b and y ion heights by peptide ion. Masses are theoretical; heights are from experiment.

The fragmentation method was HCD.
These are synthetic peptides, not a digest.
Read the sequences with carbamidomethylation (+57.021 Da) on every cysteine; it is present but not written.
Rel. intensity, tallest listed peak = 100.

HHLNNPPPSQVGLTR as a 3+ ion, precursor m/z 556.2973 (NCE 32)
[175.119, 3] <y1>
[251.630, 3] <b4++>
[275.125, 19] <b2>
[276.167, 2] <y2>
[308.651, 30] <b5++>
[357.178, 23] <b6++>
[388.209, 4] <b3>
[389.251, 1] <y3>
[405.704, 4] <b7++>
[429.246, 8] <y8++>
[446.272, 22] <y4>
[477.772, 39] <y9++>
[497.746, 3] <b9++>
[502.252, 6] <b4>
[526.298, 34] <y10++>
[545.341, 13] <y5>
[616.295, 100] <b5>
[673.399, 10] <y6>
[713.348, 4] <b6>
[760.431, 12] <y7>
[857.484, 77] <y8>
[954.537, 39] <y9>
[1051.589, 2] <y10>

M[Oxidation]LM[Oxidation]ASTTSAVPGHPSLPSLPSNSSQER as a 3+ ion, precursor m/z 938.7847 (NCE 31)
[175.119, 12] <y1>
[261.127, 44] <b2>
[408.162, 54] <b3>
[479.199, 13] <b4>
[519.252, 3] <y4>
[601.294, 3] <y11++>
[606.284, 4] <y5>
[720.327, 3] <y6>
[749.878, 6] <y14++>
[818.408, 4] <y15++>
[895.445, 70] <y17++>
[904.412, 72] <y8>
[944.979, 5] <y18++>
[1017.496, 3] <y9>
[1024.014, 12] <y20++>
[1074.538, 11] <y21++>
[1104.528, 5] <y10>
[1125.062, 15] <y22++>
[1168.578, 19] <y23++>
[1201.581, 100] <y11>
[1204.096, 14] <y24++>
[1314.665, 12] <y12>
[1401.697, 5] <y13>
[1498.750, 89] <y14>
[1789.883, 23] <y17>

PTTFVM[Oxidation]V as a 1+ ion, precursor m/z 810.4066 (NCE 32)
[199.108, 23] <b2>
[265.122, 78] <y2>
[300.155, 54] <b3>
[364.190, 40] <y3>
[447.224, 100] <b4>
[511.258, 11] <y4>
[546.292, 53] <b5>
[612.306, 8] <y5>
[693.328, 14] <b6>
[713.354, 2] <y6>

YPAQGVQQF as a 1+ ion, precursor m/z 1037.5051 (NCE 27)
[166.086, 8] <y1>
[261.123, 16] <b2>
[294.145, 18] <y2>
[332.160, 12] <b3>
[422.203, 24] <y3>
[460.219, 62] <b4>
[517.241, 25] <b5>
[521.272, 3] <y4>
[578.293, 7] <y5>
[616.309, 100] <b6>
[706.352, 31] <y6>
[744.367, 85] <b7>
[777.389, 14] <y7>
[872.426, 61] <b8>
[874.442, 51] <y8>

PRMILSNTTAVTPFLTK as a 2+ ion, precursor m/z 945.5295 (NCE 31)
[147.113, 24] <y1>
[248.160, 48] <y2>
[361.245, 24] <y3>
[543.292, 11] <b10++>
[592.826, 9] <b11++>
[605.366, 84] <y5>
[611.370, 11] <b5>
[643.350, 23] <b12++>
[691.877, 16] <b13++>
[706.413, 28] <y6>
[765.411, 9] <b14++>
[821.953, 13] <b15++>
[872.477, 9] <b16++>
[876.519, 10] <y8>
[913.492, 17] <b8>
[1085.577, 21] <b10>
[1184.646, 45] <b11>
[1285.693, 100] <b12>
[1529.814, 34] <b14>
[1642.899, 23] <b15>

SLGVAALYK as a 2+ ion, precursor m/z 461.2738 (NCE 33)
[147.113, 20] <y1>
[201.123, 34] <b2>
[258.145, 19] <b3>
[310.176, 46] <y2>
[423.260, 18] <y3>
[494.297, 14] <y4>
[565.334, 36] <y5>
[664.403, 8] <y6>
[721.424, 100] <y7>
[834.508, 1] <y8>

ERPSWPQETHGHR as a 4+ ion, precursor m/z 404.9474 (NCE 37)
[175.119, 100] <y1>
[246.121, 3] <y6+++>
[253.633, 27] <y4++>
[286.151, 68] <b2>
[304.157, 16] <y5++>
[312.178, 25] <y2>
[321.158, 8] <y8+++>
[369.199, 92] <y3>
[432.707, 7] <y7++>
[470.236, 87] <b4>
[481.234, 35] <y8++>
[506.258, 42] <y4>
[607.306, 57] <y5>
[656.315, 20] <b5>
[736.349, 74] <y6>
[864.407, 39] <y7>

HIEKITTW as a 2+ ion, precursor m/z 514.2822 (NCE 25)
[205.097, 57] <y1>
[251.150, 72] <b2>
[306.145, 63] <y2>
[361.713, 10] <b6++>
[380.193, 6] <b3>
[407.193, 8] <y3>
[412.237, 53] <b7++>
[508.288, 12] <b4>
[621.372, 25] <b5>
[648.372, 8] <y5>
[722.420, 35] <b6>
[777.414, 100] <y6>
[823.467, 30] <b7>
[890.498, 56] <y7>

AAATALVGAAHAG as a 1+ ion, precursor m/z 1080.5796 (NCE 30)
[284.135, 95] <y3>
[315.166, 20] <b4>
[355.172, 40] <y4>
[386.203, 48] <b5>
[426.210, 20] <y5>
[483.231, 100] <y6>
[499.287, 65] <b6>
[582.299, 51] <y7>
[655.377, 39] <b8>
[726.414, 49] <b9>
[934.510, 86] <b11>
[1005.548, 57] <b12>

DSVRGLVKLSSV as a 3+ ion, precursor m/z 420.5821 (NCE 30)
[118.086, 52] <y1>
[203.066, 20] <b2>
[205.118, 22] <y2>
[229.622, 3] <b4++>
[292.150, 3] <y3>
[314.674, 4] <b6++>
[316.703, 3] <y6++>
[405.234, 5] <y4>
[428.256, 1] <b8++>
[458.236, 5] <b4>
[479.806, 28] <y9++>
[484.798, 11] <b9++>
[515.257, 6] <b5>
[528.314, 16] <b10++>
[529.340, 100] <y10++>
[533.329, 37] <y5>
[571.830, 18] <b11++>
[572.856, 41] <y11++>
[628.341, 26] <b6>
[632.398, 22] <y6>
[727.410, 45] <b7>
[802.503, 2] <y8>
[855.505, 5] <b8>

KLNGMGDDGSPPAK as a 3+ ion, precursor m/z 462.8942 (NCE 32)
[147.113, 10] <y1>
[206.631, 16] <y4++>
[207.129, 3] <b4++>
[218.150, 7] <y2>
[242.186, 3] <b2>
[250.147, 2] <y5++>
[315.203, 31] <y3>
[356.229, 5] <b3>
[412.255, 100] <y4>
[413.251, 29] <b4>
[499.287, 12] <y5>
[544.291, 10] <b5>
[556.309, 18] <y6>
[601.313, 5] <b6>
[671.336, 12] <y7>
[716.340, 10] <b7>
[831.367, 4] <b8>
[843.384, 6] <y9>
[888.388, 5] <b9>

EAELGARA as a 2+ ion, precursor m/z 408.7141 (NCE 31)
[201.087, 13] <b2>
[246.156, 6] <y2>
[317.193, 9] <y3>
[330.130, 2] <b3>
[374.215, 100] <y4>
[487.299, 53] <y5>
[616.341, 32] <y6>
[687.378, 5] <y7>

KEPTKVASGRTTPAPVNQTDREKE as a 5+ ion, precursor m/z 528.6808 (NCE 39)
[148.060, 96] <y1>
[258.145, 35] <b2>
[276.155, 17] <y2>
[281.153, 4] <y4++>
[342.208, 9] <b6++>
[389.190, 4] <y6++>
[405.198, 17] <y3>
[419.570, 17] <b12+++>
[451.921, 9] <b13+++>
[456.245, 22] <b4>
[475.600, 30] <b14+++>
[510.241, 17] <y8++>
[529.265, 35] <y14+++>
[559.775, 9] <y9++>
[561.299, 30] <y4>
[584.340, 100] <b5>
[608.302, 48] <y10++>
[628.852, 22] <b12++>
[676.326, 35] <y5>
[712.896, 61] <b14++>
[777.374, 78] <y6>
[905.432, 39] <y7>
[1019.475, 65] <y8>
[1118.544, 9] <y9>